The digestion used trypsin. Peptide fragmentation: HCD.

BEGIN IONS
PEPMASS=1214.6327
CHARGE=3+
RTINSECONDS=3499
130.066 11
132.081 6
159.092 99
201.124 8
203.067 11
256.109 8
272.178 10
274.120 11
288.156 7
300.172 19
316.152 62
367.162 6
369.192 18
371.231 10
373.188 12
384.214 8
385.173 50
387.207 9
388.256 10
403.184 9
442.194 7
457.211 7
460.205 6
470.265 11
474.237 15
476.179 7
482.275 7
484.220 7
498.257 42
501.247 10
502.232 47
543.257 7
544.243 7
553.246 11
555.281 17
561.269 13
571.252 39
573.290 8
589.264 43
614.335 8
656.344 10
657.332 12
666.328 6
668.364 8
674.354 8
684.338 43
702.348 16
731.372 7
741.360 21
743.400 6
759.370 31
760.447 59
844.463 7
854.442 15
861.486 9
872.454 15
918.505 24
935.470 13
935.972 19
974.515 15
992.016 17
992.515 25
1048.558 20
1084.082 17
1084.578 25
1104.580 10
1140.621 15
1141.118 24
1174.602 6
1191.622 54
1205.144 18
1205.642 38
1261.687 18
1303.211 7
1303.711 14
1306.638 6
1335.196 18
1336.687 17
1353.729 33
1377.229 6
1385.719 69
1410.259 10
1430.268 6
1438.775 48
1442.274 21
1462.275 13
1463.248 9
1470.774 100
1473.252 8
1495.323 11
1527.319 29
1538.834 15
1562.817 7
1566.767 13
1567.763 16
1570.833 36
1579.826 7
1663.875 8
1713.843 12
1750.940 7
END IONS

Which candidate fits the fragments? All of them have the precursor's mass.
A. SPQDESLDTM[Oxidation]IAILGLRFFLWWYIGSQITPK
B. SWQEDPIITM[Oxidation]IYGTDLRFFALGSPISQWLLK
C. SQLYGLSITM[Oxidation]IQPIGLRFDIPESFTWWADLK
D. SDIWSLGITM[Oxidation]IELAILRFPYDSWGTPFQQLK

D, peptide SDIWSLGITM[Oxidation]IELAILRFPYDSWGTPFQQLK.

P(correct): 0.99
Fragment ions: 159.092 imm(W) | 201.124 int. SL | 203.067 b2 | 256.109 int. WS-H2O | 272.178 int. IW-CO | 274.120 int. WS | 288.156 a3 | 300.172 int. IW | 316.152 b3 | 369.192 int. IWS-H2O | 371.231 y3-NH3 | 373.188 int. PFQ | 387.207 int. IWS | 388.256 y3 | 474.237 a4 | 484.220 b4-H2O | 501.247 int. PFQQ | 502.232 b4 | 561.269 a5 | 571.252 b5-H2O | 589.264 b5 | 614.335 int. PFQQL | 674.354 a6 | 684.338 b6-H2O | 702.348 b6 | 731.372 a7 | 741.360 b7-H2O | 759.370 b7 | 844.463 y7-NH3 | 854.442 b8-H2O | 861.486 y7 | 872.454 b8 | 918.505 y8 | 935.470 y15^2+ | 935.972 y15^2+ 13C | 992.016 y16^2+ | 992.515 y16^2+ 13C | 1048.558 y17^2+ | 1084.082 y18^2+ | 1084.578 y18^2+ 13C | 1104.580 y9 | 1140.621 y19^2+ | 1141.118 y19^2+ 13C | 1174.602 y10-NH3 | 1191.622 y10 | 1205.144 y20^2+ | 1205.642 y20^2+ 13C | 1261.687 y21^2+ | 1306.638 y11 | 1335.196 y22^2+ | 1353.729 y23-CH4SO^2+ | 1385.719 y23^2+ | 1410.259 y24-CH4SO^2+ | 1438.775 y25-CH4SO^2+ | 1442.274 y24^2+ | 1462.275 y25-NH3^2+ | 1470.774 y25^2+ | 1495.323 y26-CH4SO^2+ | 1527.319 y26^2+ | 1538.834 y27-CH4SO^2+ | 1566.767 y13 | 1567.763 y13 13C | 1570.833 y27^2+ | 1663.875 y28^2+ | 1713.843 y14